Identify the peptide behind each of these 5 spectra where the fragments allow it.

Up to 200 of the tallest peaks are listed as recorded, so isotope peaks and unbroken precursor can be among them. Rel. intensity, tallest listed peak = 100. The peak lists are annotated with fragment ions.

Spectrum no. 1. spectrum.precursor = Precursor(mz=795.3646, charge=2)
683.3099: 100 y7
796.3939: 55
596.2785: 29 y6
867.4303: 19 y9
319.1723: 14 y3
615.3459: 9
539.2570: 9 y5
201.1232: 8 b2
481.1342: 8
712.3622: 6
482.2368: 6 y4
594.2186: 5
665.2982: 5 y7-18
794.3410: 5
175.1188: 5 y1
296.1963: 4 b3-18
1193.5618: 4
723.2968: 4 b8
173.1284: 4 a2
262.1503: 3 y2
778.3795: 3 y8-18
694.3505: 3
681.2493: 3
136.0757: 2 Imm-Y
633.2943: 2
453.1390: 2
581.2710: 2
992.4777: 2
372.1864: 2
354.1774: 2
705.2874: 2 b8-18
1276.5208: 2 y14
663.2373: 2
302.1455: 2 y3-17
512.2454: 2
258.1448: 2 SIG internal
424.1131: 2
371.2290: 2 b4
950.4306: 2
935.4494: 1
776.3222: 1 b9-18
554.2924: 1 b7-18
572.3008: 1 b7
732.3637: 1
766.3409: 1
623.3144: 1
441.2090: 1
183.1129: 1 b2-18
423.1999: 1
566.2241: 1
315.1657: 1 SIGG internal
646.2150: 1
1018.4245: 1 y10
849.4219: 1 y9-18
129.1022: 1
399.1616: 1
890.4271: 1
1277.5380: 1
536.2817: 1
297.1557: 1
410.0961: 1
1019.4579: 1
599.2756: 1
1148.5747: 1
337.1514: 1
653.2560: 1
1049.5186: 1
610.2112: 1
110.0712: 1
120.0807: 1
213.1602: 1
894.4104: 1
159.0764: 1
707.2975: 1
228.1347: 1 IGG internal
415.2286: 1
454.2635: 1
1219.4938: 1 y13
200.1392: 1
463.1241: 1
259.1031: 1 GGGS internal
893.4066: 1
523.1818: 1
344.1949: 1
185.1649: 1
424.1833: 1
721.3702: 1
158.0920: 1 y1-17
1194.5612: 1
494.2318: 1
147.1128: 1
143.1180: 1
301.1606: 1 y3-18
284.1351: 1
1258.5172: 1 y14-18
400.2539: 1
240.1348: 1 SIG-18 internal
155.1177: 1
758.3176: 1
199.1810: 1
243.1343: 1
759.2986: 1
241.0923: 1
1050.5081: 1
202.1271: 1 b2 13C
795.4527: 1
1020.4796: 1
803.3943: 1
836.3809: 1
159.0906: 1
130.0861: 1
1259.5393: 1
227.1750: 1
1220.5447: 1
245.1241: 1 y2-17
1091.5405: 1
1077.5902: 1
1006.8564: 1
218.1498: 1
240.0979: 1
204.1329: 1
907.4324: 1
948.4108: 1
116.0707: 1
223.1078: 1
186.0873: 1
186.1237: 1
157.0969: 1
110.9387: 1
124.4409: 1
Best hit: ISIGGGSC(triox)AISGGYGSR
Conf.: highly likely
Error: -0.3 ppm
Share of listed intensity explained: 59%
Order not shown by the fragments: I1-S2, G5-S7, A9-I10

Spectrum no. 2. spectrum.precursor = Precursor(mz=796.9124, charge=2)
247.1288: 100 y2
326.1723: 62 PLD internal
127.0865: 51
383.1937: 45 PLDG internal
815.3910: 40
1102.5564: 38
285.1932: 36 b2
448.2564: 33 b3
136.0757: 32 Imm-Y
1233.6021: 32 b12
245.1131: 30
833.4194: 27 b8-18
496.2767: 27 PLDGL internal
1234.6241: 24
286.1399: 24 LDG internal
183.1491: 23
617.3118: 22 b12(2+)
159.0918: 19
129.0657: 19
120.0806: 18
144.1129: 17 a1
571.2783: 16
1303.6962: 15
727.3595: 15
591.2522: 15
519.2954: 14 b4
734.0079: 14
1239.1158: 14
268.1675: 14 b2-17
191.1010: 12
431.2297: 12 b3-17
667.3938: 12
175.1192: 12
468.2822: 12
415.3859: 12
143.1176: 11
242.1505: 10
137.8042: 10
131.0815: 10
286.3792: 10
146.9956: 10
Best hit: K(carb)LYASASSPLDGLID
Conf.: about even

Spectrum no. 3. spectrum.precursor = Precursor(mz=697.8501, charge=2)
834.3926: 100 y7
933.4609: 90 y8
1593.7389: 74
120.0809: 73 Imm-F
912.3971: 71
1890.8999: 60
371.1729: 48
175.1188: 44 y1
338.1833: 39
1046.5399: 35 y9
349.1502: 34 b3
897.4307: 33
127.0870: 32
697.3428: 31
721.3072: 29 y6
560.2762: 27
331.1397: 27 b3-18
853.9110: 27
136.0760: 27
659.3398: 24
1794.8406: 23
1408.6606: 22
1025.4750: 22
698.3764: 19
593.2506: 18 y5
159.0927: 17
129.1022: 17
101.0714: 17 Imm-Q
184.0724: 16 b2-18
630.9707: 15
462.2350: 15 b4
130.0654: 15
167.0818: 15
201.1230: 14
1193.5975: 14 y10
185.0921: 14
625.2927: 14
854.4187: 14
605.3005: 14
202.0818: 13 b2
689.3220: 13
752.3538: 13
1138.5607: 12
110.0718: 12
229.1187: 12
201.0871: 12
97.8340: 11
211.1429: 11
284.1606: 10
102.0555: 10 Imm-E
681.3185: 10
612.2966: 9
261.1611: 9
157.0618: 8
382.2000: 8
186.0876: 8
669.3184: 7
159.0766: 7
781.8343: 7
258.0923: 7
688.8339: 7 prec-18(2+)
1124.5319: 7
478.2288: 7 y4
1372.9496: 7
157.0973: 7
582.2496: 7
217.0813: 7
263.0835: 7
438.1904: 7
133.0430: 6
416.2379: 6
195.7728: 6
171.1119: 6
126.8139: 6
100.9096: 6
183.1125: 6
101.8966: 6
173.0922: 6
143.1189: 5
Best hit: (cam)-GSFIVLQDSSER
Conf.: more likely than not

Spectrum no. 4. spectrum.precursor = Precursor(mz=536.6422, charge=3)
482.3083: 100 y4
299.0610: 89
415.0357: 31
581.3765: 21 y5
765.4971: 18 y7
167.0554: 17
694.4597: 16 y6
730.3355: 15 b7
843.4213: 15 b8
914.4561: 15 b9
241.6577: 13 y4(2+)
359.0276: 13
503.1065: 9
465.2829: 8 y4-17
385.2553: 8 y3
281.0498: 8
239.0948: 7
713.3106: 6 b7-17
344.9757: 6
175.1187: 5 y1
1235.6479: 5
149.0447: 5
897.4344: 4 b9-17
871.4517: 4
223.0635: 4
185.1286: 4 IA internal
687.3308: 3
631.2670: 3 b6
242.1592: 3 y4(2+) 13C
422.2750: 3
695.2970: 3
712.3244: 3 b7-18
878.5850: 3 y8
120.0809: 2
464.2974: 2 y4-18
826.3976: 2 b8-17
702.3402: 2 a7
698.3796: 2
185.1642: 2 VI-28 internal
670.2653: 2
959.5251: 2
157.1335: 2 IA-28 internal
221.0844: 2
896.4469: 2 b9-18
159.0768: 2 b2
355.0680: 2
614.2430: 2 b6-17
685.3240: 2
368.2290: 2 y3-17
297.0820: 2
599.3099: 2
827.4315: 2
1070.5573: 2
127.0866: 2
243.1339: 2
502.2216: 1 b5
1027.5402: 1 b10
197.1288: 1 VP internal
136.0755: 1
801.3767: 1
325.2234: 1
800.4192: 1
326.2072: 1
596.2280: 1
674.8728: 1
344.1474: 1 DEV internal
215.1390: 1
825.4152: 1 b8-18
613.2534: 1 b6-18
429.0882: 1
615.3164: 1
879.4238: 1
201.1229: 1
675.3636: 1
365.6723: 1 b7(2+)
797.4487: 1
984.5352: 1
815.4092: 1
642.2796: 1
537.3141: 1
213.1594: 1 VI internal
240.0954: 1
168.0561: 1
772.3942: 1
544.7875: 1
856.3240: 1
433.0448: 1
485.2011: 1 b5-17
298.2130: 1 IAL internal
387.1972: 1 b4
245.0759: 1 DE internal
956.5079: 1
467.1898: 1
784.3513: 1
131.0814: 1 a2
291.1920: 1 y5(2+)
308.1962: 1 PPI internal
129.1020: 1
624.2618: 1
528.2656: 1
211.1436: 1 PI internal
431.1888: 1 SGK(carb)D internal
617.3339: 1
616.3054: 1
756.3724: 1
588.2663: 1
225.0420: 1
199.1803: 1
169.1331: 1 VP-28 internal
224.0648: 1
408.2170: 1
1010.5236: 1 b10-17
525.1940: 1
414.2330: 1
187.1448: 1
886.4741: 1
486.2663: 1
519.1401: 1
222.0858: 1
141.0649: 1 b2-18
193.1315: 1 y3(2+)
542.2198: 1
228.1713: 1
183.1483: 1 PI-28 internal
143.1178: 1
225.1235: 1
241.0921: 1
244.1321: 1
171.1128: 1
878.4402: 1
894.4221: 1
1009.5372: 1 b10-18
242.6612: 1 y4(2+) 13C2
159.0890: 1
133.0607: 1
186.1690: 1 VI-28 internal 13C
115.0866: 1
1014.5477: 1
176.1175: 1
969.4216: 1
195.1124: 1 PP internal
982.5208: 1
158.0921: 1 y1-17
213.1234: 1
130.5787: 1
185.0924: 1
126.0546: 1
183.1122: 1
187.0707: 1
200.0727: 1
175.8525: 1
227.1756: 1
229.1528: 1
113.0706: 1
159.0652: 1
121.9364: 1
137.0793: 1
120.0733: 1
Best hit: ASGK(carb)DEVIALVPPIR
Conf.: about even
Lower-ranked matches: (carb)-ASGKDEVIALVPPIR, less likely

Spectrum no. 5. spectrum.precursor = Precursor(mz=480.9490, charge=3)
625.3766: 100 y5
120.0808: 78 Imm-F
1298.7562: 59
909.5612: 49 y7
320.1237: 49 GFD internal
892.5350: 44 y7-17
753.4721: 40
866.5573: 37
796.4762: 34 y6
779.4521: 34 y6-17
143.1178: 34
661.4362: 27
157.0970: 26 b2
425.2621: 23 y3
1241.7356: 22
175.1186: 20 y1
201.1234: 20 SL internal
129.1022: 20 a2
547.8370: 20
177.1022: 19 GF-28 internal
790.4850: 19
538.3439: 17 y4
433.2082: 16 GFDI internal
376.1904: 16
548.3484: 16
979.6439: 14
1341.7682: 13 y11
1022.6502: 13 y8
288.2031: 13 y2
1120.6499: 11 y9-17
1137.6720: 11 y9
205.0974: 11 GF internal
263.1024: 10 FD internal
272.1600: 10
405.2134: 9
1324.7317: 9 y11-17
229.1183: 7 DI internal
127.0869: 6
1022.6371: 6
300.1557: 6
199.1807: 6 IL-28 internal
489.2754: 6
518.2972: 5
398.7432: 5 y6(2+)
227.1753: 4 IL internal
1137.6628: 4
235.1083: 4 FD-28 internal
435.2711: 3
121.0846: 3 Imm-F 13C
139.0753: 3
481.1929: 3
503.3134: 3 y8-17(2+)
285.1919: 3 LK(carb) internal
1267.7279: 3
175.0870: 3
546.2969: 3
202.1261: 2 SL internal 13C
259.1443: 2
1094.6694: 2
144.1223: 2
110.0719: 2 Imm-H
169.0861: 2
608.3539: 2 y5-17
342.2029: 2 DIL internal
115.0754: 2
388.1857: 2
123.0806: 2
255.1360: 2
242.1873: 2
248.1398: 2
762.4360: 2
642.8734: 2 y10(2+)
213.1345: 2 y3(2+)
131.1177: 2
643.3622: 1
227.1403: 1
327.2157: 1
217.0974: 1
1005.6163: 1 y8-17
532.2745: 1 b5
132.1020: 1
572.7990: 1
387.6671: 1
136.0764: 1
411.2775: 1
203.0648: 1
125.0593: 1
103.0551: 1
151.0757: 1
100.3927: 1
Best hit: VGFDILK(carb)SLHLR
Conf.: highly likely
Error: +0.2 ppm
Share of listed intensity explained: 62%
Order not shown by the fragments: none

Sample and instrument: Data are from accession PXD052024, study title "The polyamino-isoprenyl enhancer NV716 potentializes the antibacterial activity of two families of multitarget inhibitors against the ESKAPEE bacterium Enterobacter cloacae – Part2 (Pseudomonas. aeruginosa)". Material from Pseudomonas aeruginosa BWHPSA046 was analysed. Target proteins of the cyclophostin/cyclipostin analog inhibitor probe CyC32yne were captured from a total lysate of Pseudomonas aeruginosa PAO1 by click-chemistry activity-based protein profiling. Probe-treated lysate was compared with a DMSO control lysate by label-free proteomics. Protease for the digest: trypsin. Recorded on Q Exactive Plus. These are deconvoluted peaks, so an ion of higher charge, the precursor included, can appear at its 1+ m/z.